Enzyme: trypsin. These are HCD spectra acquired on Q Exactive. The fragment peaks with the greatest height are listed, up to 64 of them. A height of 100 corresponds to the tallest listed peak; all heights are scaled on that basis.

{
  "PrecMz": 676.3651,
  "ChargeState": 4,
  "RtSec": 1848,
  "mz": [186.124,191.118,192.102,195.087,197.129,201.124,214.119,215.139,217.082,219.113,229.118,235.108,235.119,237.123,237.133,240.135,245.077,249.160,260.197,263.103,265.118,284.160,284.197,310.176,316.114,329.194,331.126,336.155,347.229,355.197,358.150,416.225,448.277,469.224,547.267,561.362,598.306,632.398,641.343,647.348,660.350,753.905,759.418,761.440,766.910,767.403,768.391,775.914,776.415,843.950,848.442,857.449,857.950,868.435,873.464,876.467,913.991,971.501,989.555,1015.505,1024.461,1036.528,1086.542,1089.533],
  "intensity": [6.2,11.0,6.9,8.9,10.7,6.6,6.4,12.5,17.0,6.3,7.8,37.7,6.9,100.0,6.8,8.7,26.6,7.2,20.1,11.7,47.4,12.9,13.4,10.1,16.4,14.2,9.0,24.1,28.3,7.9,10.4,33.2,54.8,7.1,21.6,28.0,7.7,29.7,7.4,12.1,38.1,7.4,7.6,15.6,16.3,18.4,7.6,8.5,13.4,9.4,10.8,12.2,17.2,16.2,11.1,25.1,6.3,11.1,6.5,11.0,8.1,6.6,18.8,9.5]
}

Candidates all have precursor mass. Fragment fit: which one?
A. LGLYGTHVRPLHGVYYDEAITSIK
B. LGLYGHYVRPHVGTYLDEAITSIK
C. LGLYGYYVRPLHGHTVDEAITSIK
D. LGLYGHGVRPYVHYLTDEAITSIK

B, sequence LGLYGHYVRPHVGTYLDEAITSIK. b and y ion matches: 10 for A, 15 for B, 10 for C and 11 for D.

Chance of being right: 0.99
Identified fragments: {"260.197": "y2", "347.229": "y3", "448.277": "y4", "561.362": "y5", "632.398": "y6", "761.440": "y7", "876.467": "y8", "989.555": "y9", "284.197": "b3", "641.343": "b6", "647.348": "b11(2+)", "775.914": "b14(2+)", "857.449": "b15(2+)", "913.991": "b16(2+)", "971.501": "b17(2+)", "766.910": "b14-H2O(2+)", "767.403": "b14-NH3(2+)", "848.442": "b15-H2O(2+)", "316.114": "DEA internal", "358.150": "YGH internal", "776.415": "b14(2+) isotope", "857.950": "b15(2+) isotope"}